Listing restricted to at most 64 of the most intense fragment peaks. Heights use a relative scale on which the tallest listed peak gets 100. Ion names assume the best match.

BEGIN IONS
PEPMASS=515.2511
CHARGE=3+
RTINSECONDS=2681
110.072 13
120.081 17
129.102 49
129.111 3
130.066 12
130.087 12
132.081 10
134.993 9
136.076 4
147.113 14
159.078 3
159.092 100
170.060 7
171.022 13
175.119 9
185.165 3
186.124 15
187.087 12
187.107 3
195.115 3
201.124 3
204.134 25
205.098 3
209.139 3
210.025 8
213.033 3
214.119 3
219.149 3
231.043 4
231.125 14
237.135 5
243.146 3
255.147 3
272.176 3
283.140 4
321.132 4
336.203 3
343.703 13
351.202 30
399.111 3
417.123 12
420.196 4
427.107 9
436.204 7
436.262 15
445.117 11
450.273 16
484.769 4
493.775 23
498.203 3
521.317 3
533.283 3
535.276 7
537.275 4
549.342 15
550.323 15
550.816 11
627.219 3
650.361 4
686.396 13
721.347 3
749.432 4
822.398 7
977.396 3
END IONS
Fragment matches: y1 (147.113), y2 (204.134), y3 (351.202), y4 (450.273), y5 (549.342), y6 (686.396), y6 2+ (343.703), y8 2+ (436.262), y9 2+ (493.775), y10 2+ (550.323), b3 (445.117), b8 2+ (498.203), y1-H2O (129.102), y1-NH3 (130.087), y2-H2O (186.124), y2-NH3 (187.107), y9-H2O 2+ (484.769), b3-H2O (427.107), b8-H2O (977.396), a2 (231.043), a3 (417.123), int(FG) (205.098), int(HV-CO) (209.139), int(HV) (237.135), int(HVV) (336.203), immonium H (110.072), immonium F (120.081), immonium W (159.092)
Potential peptides:
  C[Pyro-carbamidomethyl]DWLDGKHVVFGK 70%

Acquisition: Sample source (organism): Homo sapiens. The sample: strain: HEK293T; material: cells; treatment: paclitaxel (mitotic arrest); time: mitosis; medium: DMEM with 10% fetal bovine serum; extract: anti-FLAG immunoprecipitation, in-gel digest. Protease used: trypsin. Fragmentation by HCD; spectra measured on Q Exactive HF.